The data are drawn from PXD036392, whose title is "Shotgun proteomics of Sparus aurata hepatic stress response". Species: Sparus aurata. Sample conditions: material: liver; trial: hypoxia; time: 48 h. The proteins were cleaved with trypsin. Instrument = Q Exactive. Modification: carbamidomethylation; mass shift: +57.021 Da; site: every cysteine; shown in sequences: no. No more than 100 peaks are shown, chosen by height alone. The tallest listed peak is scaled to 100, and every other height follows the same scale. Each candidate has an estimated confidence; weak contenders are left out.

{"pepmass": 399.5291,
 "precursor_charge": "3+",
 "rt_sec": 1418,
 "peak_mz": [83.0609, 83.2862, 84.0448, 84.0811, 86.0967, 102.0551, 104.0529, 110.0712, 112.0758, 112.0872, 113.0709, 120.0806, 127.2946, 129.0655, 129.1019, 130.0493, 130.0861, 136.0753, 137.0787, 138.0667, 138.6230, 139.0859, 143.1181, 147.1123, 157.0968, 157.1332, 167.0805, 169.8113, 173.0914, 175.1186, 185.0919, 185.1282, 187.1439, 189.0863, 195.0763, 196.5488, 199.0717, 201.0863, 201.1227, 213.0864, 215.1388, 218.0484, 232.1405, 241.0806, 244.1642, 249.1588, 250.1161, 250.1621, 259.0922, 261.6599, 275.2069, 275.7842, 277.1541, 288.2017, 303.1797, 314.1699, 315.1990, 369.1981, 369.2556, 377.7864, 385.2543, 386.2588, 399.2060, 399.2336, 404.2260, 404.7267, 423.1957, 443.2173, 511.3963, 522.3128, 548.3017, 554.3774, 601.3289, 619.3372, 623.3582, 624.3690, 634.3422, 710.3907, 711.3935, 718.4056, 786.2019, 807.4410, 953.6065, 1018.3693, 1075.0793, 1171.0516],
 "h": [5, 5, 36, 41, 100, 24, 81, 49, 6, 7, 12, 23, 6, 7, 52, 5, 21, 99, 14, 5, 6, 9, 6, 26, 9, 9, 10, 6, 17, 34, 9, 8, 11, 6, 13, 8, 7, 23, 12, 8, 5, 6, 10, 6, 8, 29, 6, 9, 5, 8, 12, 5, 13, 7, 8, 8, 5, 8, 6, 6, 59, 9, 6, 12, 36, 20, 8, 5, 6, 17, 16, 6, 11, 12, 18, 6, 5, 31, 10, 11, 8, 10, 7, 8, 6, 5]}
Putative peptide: EEMPSTHPIR, 0.99
Modified residues: none
Formula: C50H81N15O17S
Precursor error: -0.1 ppm
Intensity explained: 43%
Bonds covered: 8 of 9
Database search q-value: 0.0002
Species: Sparus aurata
Measured neutral mass: 1195.565 Da
Fragment annotation: 175.1186 y1, 288.2017 y2, 385.2543 y3, 522.3128 y4, 261.6599 y4++, 623.3582 y5, 710.3907 y6, 807.4410 y7, 404.2260 y7++, 259.0922 b2, 303.1797 y5-H2O++, 241.0806 b2-H2O, 102.0551 a1, 423.1957 int. PSTH, 84.0448 immonium E-H2O, 86.0967 immonium L/I, 104.0529 immonium M, 110.0712 immonium H, 112.0872 immonium R-NH3, 386.2588 y3 isotope, 404.7267 y7++ isotope, 711.3935 y6 isotope